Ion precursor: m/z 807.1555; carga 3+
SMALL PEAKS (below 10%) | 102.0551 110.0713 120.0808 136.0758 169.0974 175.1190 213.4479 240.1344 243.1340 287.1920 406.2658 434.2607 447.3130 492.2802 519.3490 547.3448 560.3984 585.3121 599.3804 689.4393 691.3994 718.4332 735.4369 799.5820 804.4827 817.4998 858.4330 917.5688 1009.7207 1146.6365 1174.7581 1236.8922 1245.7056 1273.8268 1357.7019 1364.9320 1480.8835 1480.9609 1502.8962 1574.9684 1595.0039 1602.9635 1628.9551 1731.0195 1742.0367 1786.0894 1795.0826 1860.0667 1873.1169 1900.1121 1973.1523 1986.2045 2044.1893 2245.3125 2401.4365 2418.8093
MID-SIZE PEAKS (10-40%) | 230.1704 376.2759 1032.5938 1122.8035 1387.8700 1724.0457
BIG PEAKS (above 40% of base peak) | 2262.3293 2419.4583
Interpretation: [TMT6plex]-GFLSGLLDNVK[TMT6plex]QELAK[TMT6plex] (99%)
PTMs: a TMT 6/10/11-plex tag on the N-terminus, a TMT 6/10/11-plex tag on K11 and a TMT 6/10/11-plex tag on K16
Calculated monoisotopic mass: 2418.4455 Da
Precursor mass error: -0.3 ppm
Matched intensity: 59%
Taxon: Homo sapiens
Observed mass: 2418.445 Da
Order not fixed by the main ion series: none
Assignments: 2419.4583 precursor+, 230.1704 whole tag, 1387.8700 y8+, 376.2759 y1+, 1032.5938 b8+, 1602.9635 b11+, 434.2607 b2+, 1174.7581 y6+, 547.3448 b3+, 1860.0667 b13+, 447.3130 y2+, 817.4998 y5+, 804.4827 b6+, 120.0808 imm F, 1873.1169 y13+, 691.3994 b5+, 560.3984 y3+, 1273.8268 y7+, 287.1920 b1+, 1973.1523 b14+, 1146.6365 b9+, 1731.0195 b12+, 406.2658 a2+, 1786.0894 y12+, 689.4393 y4+, 1574.9684 a11+, 519.3490 a3+, 102.0551 imm E, 1986.2045 y14+, 917.5688 b7+, 1502.8962 y9+, 1245.7056 b10+, 2044.1893 b15+

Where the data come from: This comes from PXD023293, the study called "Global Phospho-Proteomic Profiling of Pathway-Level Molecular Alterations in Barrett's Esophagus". Sample origin: Homo sapiens. Recorded for this sample: material: esophageal biopsy; multiplexed: Barrett's esophagus, paired adjacent normal and non-Barrett's control biopsies. Proteolytic enzyme: trypsin. Data were collected on Q Exactive HF-X. Processing: isotope clusters collapsed and converted to charge 1; other peaks left as measured.